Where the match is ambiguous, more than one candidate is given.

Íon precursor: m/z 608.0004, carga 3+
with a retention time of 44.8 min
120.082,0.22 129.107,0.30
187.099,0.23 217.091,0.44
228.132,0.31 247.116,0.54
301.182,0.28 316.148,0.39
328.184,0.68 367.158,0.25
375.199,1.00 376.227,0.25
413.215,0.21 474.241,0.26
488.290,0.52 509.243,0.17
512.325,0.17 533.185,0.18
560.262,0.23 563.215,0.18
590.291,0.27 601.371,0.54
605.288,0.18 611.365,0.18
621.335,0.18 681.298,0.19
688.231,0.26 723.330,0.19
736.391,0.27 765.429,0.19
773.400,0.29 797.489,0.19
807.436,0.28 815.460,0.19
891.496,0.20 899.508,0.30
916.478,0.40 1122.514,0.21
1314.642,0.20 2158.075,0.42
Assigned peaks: y4 = 488.290, y5 = 601.371, y5++ = 301.182, y7 = 815.460, b2 = 228.132, b3 = 375.199, b5 = 621.335, int VTD = 316.148, int DVI = 328.184, imm(F) = 120.082
Matches: {"VQFVFDAVTDVIIKNN": "fairly high, 90%"}
PTMs: none | Formula: C84H132N20O25 | Precursor error: +6.6 ppm | Share of listed intensity explained: 36% | Backbone bonds with an ion: 6 of 15 | Order not shown by the fragments: V1-Q2, V4-F5, D6-T9, D10-V11, I13-N16

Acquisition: The sample was obtained from Homo sapiens. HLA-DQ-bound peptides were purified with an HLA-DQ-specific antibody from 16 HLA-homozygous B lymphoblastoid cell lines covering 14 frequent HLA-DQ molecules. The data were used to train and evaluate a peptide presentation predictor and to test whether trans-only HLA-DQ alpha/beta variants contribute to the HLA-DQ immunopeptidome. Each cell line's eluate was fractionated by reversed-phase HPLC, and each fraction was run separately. Experimental condition: run type: fraction series; strain: IHW09063; material: HLA-homozygous B lymphoblastoid cells; medium: RPMI with 15% fetal bovine serum and sodium pyruvate; extract: HLA-DQ-bound peptides (SPVL3 antibody affinity eluate); fraction: RP-HPLC fraction 26. The peptides under study were measured in the absence of a protease digestion step. The mass spectrometer used for acquisition was TripleTOF 5600.